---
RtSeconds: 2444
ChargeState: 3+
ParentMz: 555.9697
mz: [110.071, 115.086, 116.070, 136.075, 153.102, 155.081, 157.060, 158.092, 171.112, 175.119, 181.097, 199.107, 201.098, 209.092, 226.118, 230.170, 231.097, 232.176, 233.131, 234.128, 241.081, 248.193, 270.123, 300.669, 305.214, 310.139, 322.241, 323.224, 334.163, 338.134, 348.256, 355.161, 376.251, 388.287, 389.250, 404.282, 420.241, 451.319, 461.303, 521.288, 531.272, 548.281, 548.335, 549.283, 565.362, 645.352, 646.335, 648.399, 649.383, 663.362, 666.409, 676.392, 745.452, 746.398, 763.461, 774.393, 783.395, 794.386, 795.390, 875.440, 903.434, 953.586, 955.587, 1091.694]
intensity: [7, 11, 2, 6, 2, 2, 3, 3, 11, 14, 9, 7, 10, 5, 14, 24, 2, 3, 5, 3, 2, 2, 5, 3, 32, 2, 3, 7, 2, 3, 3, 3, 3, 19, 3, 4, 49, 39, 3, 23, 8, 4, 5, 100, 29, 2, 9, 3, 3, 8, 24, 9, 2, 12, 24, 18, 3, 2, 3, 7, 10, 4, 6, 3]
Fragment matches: internal PT-CO = 171.11; internal PT-H2O = 181.10; internal PT = 199.11; internal PQ = 226.12; tag ion = 305.21; internal EPQ = 355.16; b1 = 420.24; y1 = 451.32; a2 = 521.29; b2-H2O = 531.27; y2-NH3 = 548.34; b2 = 549.28; y2 = 565.36; b3 = 646.34; y3-H2O = 648.40; y3-NH3 = 649.38; y3 = 666.41; y4-H2O = 745.45; a4 = 746.40; y4 = 763.46; b4 = 774.39; a5 = 875.44; b5 = 903.43
Interpretation: [TMTpro]-DEPQEPTNK[TMTpro] (confidence 99%)
Modified residues: a TMTpro tag on the N-terminus and a TMTpro tag on K9
Calculated mass: 1664.8867 Da
Organism: Mus musculus
Precursor neutral mass: 1664.887 Da
Residues the ladder does not order: none

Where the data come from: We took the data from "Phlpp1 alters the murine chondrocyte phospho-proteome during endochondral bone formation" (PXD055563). The analysed material came from Mus musculus. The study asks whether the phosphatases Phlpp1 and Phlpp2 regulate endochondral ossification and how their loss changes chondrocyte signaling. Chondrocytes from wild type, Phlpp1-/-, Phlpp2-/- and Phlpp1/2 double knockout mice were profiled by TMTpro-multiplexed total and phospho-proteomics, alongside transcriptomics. The sample: material: chondrocytes; extract: total protein (unenriched); fraction: 12. Digestion: trypsin. Acquisition was done on Orbitrap Fusion Lumos.